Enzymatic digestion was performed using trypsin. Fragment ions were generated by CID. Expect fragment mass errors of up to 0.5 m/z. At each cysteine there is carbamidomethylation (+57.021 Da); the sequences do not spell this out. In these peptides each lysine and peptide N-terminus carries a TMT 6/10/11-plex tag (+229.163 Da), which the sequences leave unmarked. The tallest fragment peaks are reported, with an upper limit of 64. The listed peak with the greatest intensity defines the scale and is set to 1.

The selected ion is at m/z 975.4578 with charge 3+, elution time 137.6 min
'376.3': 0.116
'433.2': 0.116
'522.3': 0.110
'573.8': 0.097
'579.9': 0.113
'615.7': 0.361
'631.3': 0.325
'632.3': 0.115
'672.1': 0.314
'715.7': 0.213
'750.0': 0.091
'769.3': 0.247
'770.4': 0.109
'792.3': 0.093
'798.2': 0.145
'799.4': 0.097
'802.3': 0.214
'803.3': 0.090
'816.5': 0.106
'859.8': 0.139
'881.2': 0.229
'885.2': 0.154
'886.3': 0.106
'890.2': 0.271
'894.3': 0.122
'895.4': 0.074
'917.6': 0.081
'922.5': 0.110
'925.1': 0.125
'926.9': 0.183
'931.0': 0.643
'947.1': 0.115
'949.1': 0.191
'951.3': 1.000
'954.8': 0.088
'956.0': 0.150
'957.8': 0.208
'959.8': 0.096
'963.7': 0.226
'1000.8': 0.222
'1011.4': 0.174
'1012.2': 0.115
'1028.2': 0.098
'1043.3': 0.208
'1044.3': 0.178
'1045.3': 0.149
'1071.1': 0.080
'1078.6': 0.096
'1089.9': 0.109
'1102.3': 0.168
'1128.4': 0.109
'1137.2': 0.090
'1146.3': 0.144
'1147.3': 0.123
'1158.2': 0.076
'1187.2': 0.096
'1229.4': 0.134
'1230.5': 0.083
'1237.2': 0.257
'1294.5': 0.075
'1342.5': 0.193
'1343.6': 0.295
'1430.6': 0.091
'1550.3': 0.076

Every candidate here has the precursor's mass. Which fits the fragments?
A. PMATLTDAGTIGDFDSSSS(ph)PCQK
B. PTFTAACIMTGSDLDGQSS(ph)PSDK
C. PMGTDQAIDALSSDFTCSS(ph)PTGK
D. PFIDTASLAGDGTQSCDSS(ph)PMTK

PMGTDQAIDALSSDFTCSS(ph)PTGK, listed as C. Matched ions (b and y): 3 for A, 7 for B, 14 for C and 5 for D.

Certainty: 90%
Other contenders: PMGTDQAIDALSSDFTCS(ph)SPTGK - 10%
Fragment matches (first sequence): 615.7 is b10^2, 631.3 is y4, 672.1 is b11^2, 890.2 is b15^2, 715.7 is b12^2, 1043.3 is b8, 1342.5 is b11, 949.1 is y16-98^2, 1011.4 is b17-18^2, 885.2 is y6, 798.2 is y5, 1146.3 is y8, 1229.4 is b10, 433.2 is y2, 376.3 is y1, 632.3 is y4+i, 1128.4 is y8-18, 886.3 is y6+i, 816.5 is b14^2, 573.8 is y8^2, 799.4 is y5+i, 1230.5 is b10+i, 1158.2 is b9